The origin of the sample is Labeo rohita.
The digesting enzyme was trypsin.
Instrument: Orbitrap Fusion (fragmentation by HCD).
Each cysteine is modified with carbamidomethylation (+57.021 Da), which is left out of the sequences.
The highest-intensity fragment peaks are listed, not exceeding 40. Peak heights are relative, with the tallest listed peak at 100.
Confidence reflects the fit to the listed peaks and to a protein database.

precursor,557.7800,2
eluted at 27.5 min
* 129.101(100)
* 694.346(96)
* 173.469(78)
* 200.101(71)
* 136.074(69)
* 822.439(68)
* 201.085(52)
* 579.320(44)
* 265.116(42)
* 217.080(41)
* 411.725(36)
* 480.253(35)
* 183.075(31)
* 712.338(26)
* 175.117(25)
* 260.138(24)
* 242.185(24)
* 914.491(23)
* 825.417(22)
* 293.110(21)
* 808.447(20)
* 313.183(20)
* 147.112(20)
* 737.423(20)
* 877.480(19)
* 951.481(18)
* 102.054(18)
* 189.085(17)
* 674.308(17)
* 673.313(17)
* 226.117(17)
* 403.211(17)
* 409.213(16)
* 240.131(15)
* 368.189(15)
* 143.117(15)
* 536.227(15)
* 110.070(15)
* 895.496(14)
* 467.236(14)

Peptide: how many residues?
It has 9 residues.

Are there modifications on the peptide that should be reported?
No, none to report.

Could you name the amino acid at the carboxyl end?
R, arginine.

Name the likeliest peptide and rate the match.
YEKDVAAYR
Chance of being right: 99%

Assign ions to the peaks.
y1 +R 175.117 | y3 +AY 409.213 | y4 +A 480.253 | y5 +V 579.320 | y6 +D 694.346 | y7 +K 822.439 | y7²⁺ 411.725 | y8 +E 951.481 | b2 +YE 293.110 | b4 +KD 536.227 | y7-NH3²⁺ 403.211 | y8-H2O²⁺ 467.236 | a2 265.116 | imm. E 102.054 | imm. Y 136.074
Probable second peptide in the scan: AQLKPQAASEA [z=2] - b2 200.101 | b3 313.183 | y7 673.313 | b7 737.423 | b9 895.496 | y9 914.491